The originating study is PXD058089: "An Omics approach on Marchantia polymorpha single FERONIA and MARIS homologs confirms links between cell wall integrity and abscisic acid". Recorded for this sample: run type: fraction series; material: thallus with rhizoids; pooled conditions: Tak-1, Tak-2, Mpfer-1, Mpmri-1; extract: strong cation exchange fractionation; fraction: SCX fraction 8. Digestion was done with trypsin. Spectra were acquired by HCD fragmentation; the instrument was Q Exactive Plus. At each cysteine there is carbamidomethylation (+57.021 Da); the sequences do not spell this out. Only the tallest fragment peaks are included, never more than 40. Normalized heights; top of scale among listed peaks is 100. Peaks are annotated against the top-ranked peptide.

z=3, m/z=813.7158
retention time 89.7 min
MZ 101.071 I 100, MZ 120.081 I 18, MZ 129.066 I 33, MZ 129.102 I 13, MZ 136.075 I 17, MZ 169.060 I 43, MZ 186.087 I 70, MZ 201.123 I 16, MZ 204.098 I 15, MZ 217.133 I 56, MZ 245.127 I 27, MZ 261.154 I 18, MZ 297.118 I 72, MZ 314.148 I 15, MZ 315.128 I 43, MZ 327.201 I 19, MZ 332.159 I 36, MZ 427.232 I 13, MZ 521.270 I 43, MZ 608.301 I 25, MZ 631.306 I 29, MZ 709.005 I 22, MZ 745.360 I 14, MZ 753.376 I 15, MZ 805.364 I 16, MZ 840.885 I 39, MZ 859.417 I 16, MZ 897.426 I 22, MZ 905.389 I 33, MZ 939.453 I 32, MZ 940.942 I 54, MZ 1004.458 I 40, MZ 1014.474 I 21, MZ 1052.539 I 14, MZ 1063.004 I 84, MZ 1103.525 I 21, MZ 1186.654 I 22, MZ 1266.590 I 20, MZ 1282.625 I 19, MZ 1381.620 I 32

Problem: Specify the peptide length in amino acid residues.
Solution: Peptide length = 21 residues.

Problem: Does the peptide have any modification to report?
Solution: None to report.

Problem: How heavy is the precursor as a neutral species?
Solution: 2438.126 Da, the result of (m/z minus 1.00728) times 3.

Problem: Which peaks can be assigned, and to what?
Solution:
  261.154 y2
  521.270 y4
  608.301 y5
  745.360 y6
  905.389 y7
  1004.458 y8
  1103.525 y9
  1266.590 y10
  1381.620 y11
  805.364 y13^2
  840.885 y14^2
  897.426 y15^2
  940.942 y16^2
  1014.474 y17^2
  1063.004 y18^2
  709.005 y18^3
  315.128 b3
  129.102 y1-H2O
  204.098 y3-NH3^2
  169.060 b2-H2O
  297.118 b3-H2O
  186.087 int. GQ
  201.123 int. SL
  217.133 int. PF-CO
  245.127 int. PF
  314.148 int. PFS-H2O
  332.159 int. PFS
  631.306 int. PFSLAD
  101.071 Q immonium
  120.081 F immonium
  136.075 Y immonium

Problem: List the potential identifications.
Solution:
- EGQPFSLADIDYVVCHSPYNK | 99%
Another precursor seems to contribute: SASVTEIWFSDLSGK, charge 2, m/z 813.90; its peaks: y7 753.376, y8 939.453, y9 1052.539, y11 1282.625